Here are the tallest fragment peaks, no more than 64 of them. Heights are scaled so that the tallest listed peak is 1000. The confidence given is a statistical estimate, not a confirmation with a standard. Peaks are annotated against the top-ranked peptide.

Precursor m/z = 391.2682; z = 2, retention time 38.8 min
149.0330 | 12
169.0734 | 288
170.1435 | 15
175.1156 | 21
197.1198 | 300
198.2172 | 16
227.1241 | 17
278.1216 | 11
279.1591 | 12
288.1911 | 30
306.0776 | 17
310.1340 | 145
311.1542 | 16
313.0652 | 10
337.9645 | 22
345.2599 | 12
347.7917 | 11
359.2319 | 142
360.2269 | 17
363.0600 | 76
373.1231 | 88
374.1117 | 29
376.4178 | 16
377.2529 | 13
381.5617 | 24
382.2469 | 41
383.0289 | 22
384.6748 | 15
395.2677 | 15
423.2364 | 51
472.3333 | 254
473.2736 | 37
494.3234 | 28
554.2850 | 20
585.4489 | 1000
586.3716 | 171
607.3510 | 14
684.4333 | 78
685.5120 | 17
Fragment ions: 175.1156 y1, 359.2319 y3, 472.3333 y4, 494.3234 b5
Putative peptide: PVLLALR (80%)
Observed mass: 780.522 Da

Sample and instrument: Recorded for this sample: run type: standard; material: synthetic tryptic peptide pool. Recorded with CID fragmentation (instrument: Orbitrap Fusion ETD). No biological sample was used; the peptides were synthesised.